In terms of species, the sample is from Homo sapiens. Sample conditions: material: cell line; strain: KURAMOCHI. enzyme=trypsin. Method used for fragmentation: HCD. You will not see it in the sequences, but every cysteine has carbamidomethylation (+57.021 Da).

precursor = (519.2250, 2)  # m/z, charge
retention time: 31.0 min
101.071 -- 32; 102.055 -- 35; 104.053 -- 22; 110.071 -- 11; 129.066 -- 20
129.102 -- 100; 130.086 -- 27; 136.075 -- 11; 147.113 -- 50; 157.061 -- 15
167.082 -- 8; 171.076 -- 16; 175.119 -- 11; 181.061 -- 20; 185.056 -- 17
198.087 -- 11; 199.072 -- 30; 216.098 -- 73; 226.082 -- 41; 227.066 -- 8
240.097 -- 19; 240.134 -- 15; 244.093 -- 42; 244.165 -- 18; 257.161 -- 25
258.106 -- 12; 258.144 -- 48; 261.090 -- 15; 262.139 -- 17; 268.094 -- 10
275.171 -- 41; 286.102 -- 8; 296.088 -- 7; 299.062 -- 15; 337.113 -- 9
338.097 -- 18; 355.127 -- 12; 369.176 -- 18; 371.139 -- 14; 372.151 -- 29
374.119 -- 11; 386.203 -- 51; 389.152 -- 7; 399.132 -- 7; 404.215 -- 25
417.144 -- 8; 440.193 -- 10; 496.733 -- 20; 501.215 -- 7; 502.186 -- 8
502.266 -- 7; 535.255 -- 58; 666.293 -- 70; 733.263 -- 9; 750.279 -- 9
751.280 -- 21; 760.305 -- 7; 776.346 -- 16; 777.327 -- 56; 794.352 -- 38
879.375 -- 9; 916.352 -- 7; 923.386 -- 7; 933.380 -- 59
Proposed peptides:
1) NEQMMEQK (prob. 0.99)
Modifications: none; Chemical formula: C40H68N12O16S2; Explained intensity: 64%; Bonds covered: 7 of 7; Order taken from the database: none
Ion assignments:
imm Q	101.071
imm E	102.055
imm M	104.053
y1-18	129.102
y1-17	130.086
y1	147.113
a2	216.098
b2-18	226.082
b2-17	227.066
b2	244.093
y2-18	257.161
y2-17	258.144
ME internal	261.090
y2	275.171
b3-17	355.127
EQM-18 internal	371.139
b3	372.151
y3-18	386.203
EQM internal	389.152
y3	404.215
y4	535.255
y5	666.293
y6-18	776.346
y6-17	777.327
y6	794.352
y7	923.386